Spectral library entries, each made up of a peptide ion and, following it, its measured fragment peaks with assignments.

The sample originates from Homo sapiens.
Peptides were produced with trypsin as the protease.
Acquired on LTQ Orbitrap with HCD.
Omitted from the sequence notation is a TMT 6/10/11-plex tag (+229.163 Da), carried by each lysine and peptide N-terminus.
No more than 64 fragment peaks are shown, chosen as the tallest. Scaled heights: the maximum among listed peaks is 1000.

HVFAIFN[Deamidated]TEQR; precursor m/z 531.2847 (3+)
110.071  197 "immonium H"
120.081  1000 "immonium F"
136.076  48
143.118  139
147.059  42
158.092  81 "y1-17"
159.092  59
173.071  456
175.119  230 "y1"
175.157  62
188.160  59
201.067  88
213.066  147
230.093  77
230.170  726 "cleaved tag"
233.653  62 "b2^2"
241.061  73
244.158  62
248.181  219
258.088  81
269.126  45
286.152  90 "y2-17"
288.203  48
293.190  149
294.127  44
296.124  47
303.178  174 "y2"
307.187  133 "b3^2"
317.202  83
339.234  96 "a1"
342.706  59 "b4^2"
345.198  104
359.213  68
361.212  78
367.230  541 "b1"
376.276  484
388.240  88
404.255  46
432.250  170
438.303  55 "a2"
466.298  522 "b2"
472.297  89
475.765  45
486.325  54
487.308  188
503.267  647
504.335  397
533.268  269 "y4"
560.283  67
576.319  79
585.376  73 "a3"
586.304  144
604.314  547 "y10-18^2"
613.367  286 "b3"
617.418  43
625.397  49
648.295  240 "y5"
656.413  64 "a4"
674.441  115
684.403  267 "b4"
689.404  93
699.422  56
717.397  124
795.363  150 "y6"
Conf.: near certain

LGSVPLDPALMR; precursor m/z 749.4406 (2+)
110.071  65
112.087  15 "immonium R-17"
115.087  14
116.071  17
120.081  30
136.076  15
141.102  23 "internal PA-28"
158.093  29 "y1-17"
169.097  91 "internal PA"
169.134  17
173.150  16
174.070  11
175.119  186 "y1"
175.157  18
183.150  22
186.153  14
188.160  30
217.137  22 "internal LM-28"
229.168  12
230.171  326 "cleaved tag"
245.133  15 "internal LM"
246.127  12
248.181  53
282.182  115 "internal PAL"
284.125  15 "internal DPA"
289.134  58 "y2-17"
306.160  22 "y2"
315.260  86 "a1"
326.171  82 "internal PLD"
343.255  86 "b1"
376.276  43
385.227  18
400.277  54 "b2"
402.217  34 "y3-17"
413.221  26 "internal PALM"
430.250  11
433.300  18
459.314  71 "a3"
469.299  22 "b3-18"
486.306  12
487.309  245 "b3"
489.360  26
494.261  11 "internal PLDPA"
527.302  11
540.370  16
551.304  19
558.382  129 "a4"
568.365  25 "b4-18"
569.325  16
570.307  81 "y5-17"
586.377  207 "b4"
587.334  1000 "y5"
604.388  12
761.442  23
768.519  18 "a6"
796.515  27 "b6"
800.513  15
911.541  182 "b7"
913.505  14
1079.626  16 "b9"
1155.621  30 "y11"
1268.700  11
1339.745  11
1340.744  37
Conf.: near certain